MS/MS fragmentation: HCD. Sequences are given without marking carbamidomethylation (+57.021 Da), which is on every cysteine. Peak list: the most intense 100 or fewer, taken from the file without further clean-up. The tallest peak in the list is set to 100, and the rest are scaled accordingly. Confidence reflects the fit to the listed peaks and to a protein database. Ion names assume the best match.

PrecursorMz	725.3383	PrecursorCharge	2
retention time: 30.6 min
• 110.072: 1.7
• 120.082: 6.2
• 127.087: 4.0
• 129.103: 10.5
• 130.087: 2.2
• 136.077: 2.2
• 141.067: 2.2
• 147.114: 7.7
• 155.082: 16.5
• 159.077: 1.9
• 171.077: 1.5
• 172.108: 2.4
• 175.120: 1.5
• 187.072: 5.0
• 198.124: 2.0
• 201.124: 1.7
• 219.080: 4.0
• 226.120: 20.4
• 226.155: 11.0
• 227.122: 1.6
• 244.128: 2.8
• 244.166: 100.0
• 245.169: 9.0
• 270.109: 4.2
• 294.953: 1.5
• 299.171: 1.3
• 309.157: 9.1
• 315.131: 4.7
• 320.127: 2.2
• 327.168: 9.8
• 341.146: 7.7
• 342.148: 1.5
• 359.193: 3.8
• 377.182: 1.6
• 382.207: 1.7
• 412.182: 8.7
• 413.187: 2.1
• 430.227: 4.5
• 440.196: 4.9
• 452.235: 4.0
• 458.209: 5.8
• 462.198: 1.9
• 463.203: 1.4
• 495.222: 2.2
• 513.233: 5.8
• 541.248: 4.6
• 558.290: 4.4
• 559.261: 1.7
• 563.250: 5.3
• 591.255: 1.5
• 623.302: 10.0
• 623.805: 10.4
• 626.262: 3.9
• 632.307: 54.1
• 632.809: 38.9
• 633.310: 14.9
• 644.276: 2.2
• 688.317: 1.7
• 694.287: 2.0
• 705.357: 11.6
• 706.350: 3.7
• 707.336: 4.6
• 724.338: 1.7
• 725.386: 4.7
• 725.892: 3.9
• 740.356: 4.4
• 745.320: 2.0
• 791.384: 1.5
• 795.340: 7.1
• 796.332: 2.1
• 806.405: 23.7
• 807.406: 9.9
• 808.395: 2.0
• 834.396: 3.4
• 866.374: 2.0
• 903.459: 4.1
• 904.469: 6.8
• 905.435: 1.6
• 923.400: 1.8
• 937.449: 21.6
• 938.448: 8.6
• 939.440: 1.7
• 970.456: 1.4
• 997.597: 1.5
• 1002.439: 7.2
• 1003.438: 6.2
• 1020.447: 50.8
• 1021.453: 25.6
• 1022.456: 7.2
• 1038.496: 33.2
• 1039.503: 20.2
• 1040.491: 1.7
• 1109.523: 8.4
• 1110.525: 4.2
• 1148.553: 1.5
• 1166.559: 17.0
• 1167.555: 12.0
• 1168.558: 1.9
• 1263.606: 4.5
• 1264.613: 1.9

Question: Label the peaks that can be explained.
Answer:
m/z 120.082: imm(F)
m/z 127.087: internal-PG-CO
m/z 129.103: y1-H2O
m/z 130.087: y1-NH3
m/z 147.114: y1
m/z 155.082: internal-PG
m/z 159.077: a2
m/z 187.072: b2
m/z 226.120: internal-PGA
m/z 226.155: y2-H2O
m/z 227.122: internal-PGA iso1
m/z 244.166: y2
m/z 245.169: y2 iso1
m/z 270.109: internal-DPG
m/z 315.131: internal-QAD
m/z 327.168: internal-PGAT
m/z 341.146: b4
m/z 342.148: b4 iso1
m/z 359.193: y3
m/z 377.182: internal-TFQ
m/z 412.182: b5
m/z 413.187: b5 iso1
m/z 430.227: y4
m/z 458.209: internal-PGATM
m/z 462.198: internal-FQAD
m/z 495.222: b6-H2O
m/z 513.233: b6
m/z 558.290: y5
m/z 623.302: y12-H2O++
m/z 623.805: y12-H2O++ iso1
m/z 626.262: b7-H2O
m/z 632.307: y12++
m/z 632.809: y12++ iso1
m/z 633.310: y12++ iso2
m/z 644.276: b7
m/z 705.357: y6
m/z 745.320: b8
m/z 806.405: y7
m/z 807.406: y7 iso1
m/z 937.449: y8
m/z 938.448: y8 iso1
m/z 1002.439: b10-H2O
m/z 1003.438: b10-H2O iso1
m/z 1020.447: b10
m/z 1021.453: b10 iso1
m/z 1022.456: b10 iso2
m/z 1038.496: y9
m/z 1039.503: y9 iso1
m/z 1109.523: y10
m/z 1110.525: y10 iso1
m/z 1148.553: y11-H2O
m/z 1166.559: y11
m/z 1167.555: y11 iso1
m/z 1168.558: y11 iso2
m/z 1263.606: y12
m/z 1264.613: y12 iso1

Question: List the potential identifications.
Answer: ADPGATMTFQADPK
Posterior probability: 99%

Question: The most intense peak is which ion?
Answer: Identity of m/z 244.166: y2 - the last 2 residues (PK), charge 1+.

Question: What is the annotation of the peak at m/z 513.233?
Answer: You are looking at b6 at m/z 513.233, which corresponds to the first 6 residues (ADPGAT), charge 1+.